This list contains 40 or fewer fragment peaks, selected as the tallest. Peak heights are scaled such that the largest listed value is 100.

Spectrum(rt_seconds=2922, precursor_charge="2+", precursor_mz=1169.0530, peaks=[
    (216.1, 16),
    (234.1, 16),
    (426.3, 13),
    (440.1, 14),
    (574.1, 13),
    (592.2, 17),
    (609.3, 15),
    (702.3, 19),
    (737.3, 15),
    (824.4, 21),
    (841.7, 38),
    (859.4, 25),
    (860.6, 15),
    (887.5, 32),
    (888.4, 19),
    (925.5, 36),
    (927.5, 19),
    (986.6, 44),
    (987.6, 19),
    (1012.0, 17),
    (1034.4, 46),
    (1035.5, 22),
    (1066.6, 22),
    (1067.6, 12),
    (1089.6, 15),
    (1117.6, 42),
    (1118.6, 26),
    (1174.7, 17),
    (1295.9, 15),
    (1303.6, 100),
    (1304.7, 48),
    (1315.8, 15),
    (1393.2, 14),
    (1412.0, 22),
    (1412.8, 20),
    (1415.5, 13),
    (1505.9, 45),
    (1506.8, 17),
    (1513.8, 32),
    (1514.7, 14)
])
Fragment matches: y2 234.1, y6 609.3, y7 737.3, y8 824.4, y10 1034.4, b8 887.5, b9 986.6, b10 1117.6, b11 1174.7, b12 1303.6, b14 1513.8, y2-H2O 216.1, y6-NH3 592.2, b4-H2O 426.3, a8 859.4, a10 1089.6, b8 13C 888.4, b9 13C 987.6, y10 13C 1035.5, b10 13C 1118.6, b12 13C 1304.7, b14 13C 1514.7
Match: TLNDRSSIVMGEPISQSSSNSQ
Reliability: 90%
Modified residues: none
Molecular formula: C93H157N29O39S
Mass error: +0.0 ppm
Bonds covered: 9 of 21
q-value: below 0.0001
Protein: Polyribonucleotide nucleotidyltransferase 1, mitochondrial (PNPT1, Q8TCS8)

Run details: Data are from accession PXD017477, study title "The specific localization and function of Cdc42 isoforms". Sample: Homo sapiens. Sample conditions: strain: HEK; material: cell lysate; extract: GFP-Trap immunoprecipitation, on-bead trypsin/LysC digest; time: 2 days after transfection. The proteins underwent trypsin digestion. Instrument used: Orbitrap Fusion. Fragmentation used: HCD. Fragment masses are of low resolution, good to about 0.5 m/z.